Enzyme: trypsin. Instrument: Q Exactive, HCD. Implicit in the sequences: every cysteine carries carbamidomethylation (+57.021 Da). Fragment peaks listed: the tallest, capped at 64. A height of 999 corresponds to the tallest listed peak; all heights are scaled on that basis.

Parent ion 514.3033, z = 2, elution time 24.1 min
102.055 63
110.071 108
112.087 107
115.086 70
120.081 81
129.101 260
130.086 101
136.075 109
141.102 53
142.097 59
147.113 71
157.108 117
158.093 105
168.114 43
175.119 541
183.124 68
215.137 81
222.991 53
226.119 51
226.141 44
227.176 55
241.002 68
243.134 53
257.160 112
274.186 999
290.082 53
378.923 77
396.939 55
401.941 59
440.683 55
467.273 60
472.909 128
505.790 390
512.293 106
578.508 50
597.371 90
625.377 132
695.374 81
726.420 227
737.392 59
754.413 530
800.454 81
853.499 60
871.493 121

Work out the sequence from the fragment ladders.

The precursor at m/z 514.3033 with charge 2+ has a neutral mass of 1026.592 Da.

For the y series, read from the C-terminus and start from water plus a proton (19.018):
y1 175.119: +156.101 = R
y2 274.186: +99.067 = V
y ion 800.454: +526.268 = a stretch of undetermined residues
y ion 871.493: +71.039 = A
Last y -> MH+ (whole peptide): 156.11 = R

b ladder from the N-terminus, baseline proton = 1.007:
b ion 512.293: +511.286 = a stretch of undetermined residues
b ion 625.377: +113.084 = L/I
b ion 754.413: +129.036 = E
b ion 853.499: +99.086 = V
What is left from the last b ion to MH+ less water: 156.09 = R

Between the cleavages of b 512.293 and y 800.454, by the precursor mass: 284.14 = a gap that could be F + H, or Q + R

Partial sequence: RA[284.14]LEVR. Any L could be I.

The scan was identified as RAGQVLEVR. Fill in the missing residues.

GQV accounts for the 284.14 gap (calc. 284.148).
Its calculated mass is 1026.593 Da, and the precursor gives 1026.592.

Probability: 0.99
Assigned peaks:
  274.186 y2
  175.119 y1
  754.413 b7
  505.790 parent-NH3++
  726.420 y6-NH3
  625.377 b6
  871.493 y8
  157.108 y1-H2O
  257.160 y2-NH3
  112.087 imm R-NH3
  512.293 b5
  158.093 y1-NH3
  597.371 y5-H2O
  800.454 y7
  215.137 int(LE-CO)
  102.055 imm E
  853.499 b8
  737.392 b7-NH3
  243.134 int(LE)